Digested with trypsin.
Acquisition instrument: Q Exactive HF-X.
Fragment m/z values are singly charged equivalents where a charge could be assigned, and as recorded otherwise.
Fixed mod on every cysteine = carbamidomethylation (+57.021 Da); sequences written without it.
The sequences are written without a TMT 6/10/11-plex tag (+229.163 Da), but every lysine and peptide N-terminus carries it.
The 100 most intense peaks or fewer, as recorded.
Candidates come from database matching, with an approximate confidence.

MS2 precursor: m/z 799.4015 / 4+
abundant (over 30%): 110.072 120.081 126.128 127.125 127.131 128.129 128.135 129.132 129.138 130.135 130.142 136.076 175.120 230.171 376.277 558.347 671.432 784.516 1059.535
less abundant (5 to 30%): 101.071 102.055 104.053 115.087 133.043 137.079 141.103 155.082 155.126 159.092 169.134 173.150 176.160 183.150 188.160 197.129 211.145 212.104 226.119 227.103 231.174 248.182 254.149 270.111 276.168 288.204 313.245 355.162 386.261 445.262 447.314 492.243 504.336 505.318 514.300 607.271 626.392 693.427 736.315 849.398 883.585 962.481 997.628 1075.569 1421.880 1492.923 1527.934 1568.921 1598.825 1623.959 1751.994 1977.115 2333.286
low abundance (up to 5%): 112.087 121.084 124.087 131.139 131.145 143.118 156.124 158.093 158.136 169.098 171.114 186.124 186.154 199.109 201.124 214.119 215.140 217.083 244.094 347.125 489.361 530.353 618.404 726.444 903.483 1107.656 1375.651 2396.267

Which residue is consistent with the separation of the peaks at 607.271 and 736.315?
Measured gap 129.044 versus residue mass 129.043: a match to glutamate (E).

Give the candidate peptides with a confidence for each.
SQLLLVNSTQDNNYGCVPLLEDSETR (confidence 99%)

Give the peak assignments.
y1 +R 175.120 | y2 +T 276.168 | y4 +SE 492.243 | y5 +D 607.271 | y6 +E 736.315 | y7 +L 849.398 | y8 +L 962.481 | y9 +P 1059.535 | y12 +GCV 1375.651 | b2 +SQ 445.262 | b3 +L 558.347 | b4 +L 671.432 | b5 +L 784.516 | b6 +V 883.585 | b7 +N 997.628 | y1-NH3 158.093 | a3 530.353 | VP-CO internal 169.134 | PL-CO internal 183.150 | VN-CO internal 186.124 | VP internal 197.129 | PL internal 211.145 | VN internal 214.119 | SE internal 217.083 | QD internal 244.094 | Q immonium 101.071 | E immonium 102.055 | R-NH3 immonium 112.087 | C(cam) immonium 133.043 | Y immonium 136.076 | whole tag 230.171 | reporter 126.128 | reporter 127.125 | reporter 127.131 | reporter 128.129 | reporter 128.135 | reporter 129.132 | reporter 129.138 | reporter 130.135 | reporter 130.142 | reporter 131.139 | reporter 131.145 | Y immonium isotope 137.079 | whole tag isotope 231.174